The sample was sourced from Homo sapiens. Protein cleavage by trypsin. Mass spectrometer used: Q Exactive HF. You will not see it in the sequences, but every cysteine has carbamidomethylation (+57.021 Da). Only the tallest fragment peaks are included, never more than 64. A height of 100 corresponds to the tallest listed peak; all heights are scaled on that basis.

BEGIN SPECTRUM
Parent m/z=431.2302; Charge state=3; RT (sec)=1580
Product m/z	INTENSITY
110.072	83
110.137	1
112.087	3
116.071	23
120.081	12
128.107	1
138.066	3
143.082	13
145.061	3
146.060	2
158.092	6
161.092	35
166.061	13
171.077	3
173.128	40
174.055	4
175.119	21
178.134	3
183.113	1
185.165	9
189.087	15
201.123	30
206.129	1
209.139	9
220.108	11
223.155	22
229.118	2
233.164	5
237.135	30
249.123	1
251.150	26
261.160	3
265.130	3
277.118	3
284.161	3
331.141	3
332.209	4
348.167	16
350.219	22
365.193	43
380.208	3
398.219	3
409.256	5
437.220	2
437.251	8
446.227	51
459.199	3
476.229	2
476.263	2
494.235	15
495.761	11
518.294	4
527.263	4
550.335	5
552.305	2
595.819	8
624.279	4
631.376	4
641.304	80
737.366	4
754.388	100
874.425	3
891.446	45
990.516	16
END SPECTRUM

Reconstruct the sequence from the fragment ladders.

Precursor (3+) at m/z 431.2302: neutral mass 1290.669 Da.

The y ladder begins at 19.018 (water plus a proton) and is read from the C-terminus:
y1 175.119: +156.101 = R
y2 365.193: +190.074 = W(+3.99)
y3 494.235: +129.042 = E
y4 641.304: +147.069 = F
y5 754.388: +113.084 = L/I
y6 891.446: +137.058 = H
y7 990.516: +99.070 = V
Final y -> MH+: 301.16 = an unassigned stretch

Combined: <301.16>VHLFEW(+3.99)R. These steps give only the mass of each gap. Mass does not tell L from I, so L stands for either.

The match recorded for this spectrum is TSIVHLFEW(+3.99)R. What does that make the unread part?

- TSI: calculated 301.164, observed 301.16
Peptide mass: 1290.672 Da (calculated).

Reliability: 90%
Ions assigned:
imm. H: 110.072
imm. R-NH3: 112.087
imm. F: 120.081
y1-NH3: 158.092
a2: 161.092
b2-H2O: 171.077
internal-SI-CO: 173.128
y1: 175.119
internal-SI-H2O: 183.113
b2: 189.087
internal-SI: 201.123
internal-VH-CO: 209.139
internal-HL-CO: 223.155
internal-LF-CO: 233.164
internal-VH: 237.135
internal-FE-CO: 249.123
internal-HL: 251.150
internal-LF: 261.160
internal-FE: 277.118
b3-H2O: 284.161
y2-NH3: 348.167
internal-IVH: 350.219
y2: 365.193
internal-HLF: 398.219
y6-H2O++: 437.220
internal-SIVH: 437.251
y6++: 446.227
y3-H2O: 476.229
y3: 494.235
y7++: 495.761
internal-HLFE: 527.263
y8++: 552.305
y9++: 595.819
y4-NH3: 624.279
y4: 641.304
y5-NH3: 737.366
y5: 754.388
y6-NH3: 874.425
y6: 891.446
y7: 990.516